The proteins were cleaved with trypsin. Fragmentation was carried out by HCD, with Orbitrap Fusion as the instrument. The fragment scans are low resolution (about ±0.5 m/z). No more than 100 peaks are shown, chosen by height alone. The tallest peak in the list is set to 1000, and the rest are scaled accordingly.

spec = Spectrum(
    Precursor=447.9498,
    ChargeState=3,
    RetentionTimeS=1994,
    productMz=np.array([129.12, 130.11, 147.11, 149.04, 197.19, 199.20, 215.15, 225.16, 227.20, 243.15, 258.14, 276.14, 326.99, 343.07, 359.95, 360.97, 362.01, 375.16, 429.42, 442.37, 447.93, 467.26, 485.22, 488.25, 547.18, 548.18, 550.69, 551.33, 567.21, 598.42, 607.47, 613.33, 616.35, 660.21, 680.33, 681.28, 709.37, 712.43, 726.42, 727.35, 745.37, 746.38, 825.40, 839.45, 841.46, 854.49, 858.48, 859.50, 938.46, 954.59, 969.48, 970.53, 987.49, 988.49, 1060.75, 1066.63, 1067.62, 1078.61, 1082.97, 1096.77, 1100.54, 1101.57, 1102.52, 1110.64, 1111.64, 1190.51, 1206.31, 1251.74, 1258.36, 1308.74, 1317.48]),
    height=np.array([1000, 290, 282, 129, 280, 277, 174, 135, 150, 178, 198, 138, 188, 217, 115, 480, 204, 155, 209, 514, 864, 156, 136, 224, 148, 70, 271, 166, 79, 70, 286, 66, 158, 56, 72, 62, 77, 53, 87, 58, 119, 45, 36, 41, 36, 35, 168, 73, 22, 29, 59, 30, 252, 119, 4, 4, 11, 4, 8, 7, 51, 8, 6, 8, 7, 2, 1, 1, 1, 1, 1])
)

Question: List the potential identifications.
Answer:
1) KIIELEKLVEK: 0.99

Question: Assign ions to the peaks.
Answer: y(1)-H2O at 129.12; y(1) at 147.11; b(2)-NH3 at 225.16; b(4)^2 or y(6)-H2O^3 at 243.15; y(2)-H2O at 258.14; y(2) at 276.14; y(3) at 375.16; b(4)-NH3 at 467.26; y(8)-H2O^2 at 485.22; y(4) at 488.25; y(9)^2 at 550.69; y(10)^2 at 607.47; y(5) at 616.35; b(6)-NH3 at 709.37; b(6) at 726.42; y(6) at 745.37; y(6) isotope at 746.38; y(7)-NH3 at 841.46; b(7) at 854.49; y(7) at 858.48; y(7) isotope at 859.50; y(8)-H2O at 969.48; y(8) at 987.49; y(8) isotope at 988.49; b(9) at 1066.63; y(9) at 1100.54; y(9) isotope at 1101.57

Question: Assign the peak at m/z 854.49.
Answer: You are looking at b(7) at m/z 854.49, which corresponds to the first 7 residues (KIIELEK), charge 1+.

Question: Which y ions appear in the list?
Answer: y1, y2, y3, y4, y5, y6, y7, y8, y9 and y10.

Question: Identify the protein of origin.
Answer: Microtubule-associated tumor suppressor candidate 2 homolog (Mtus2, Q3UHD3), residues 1243 to 1253.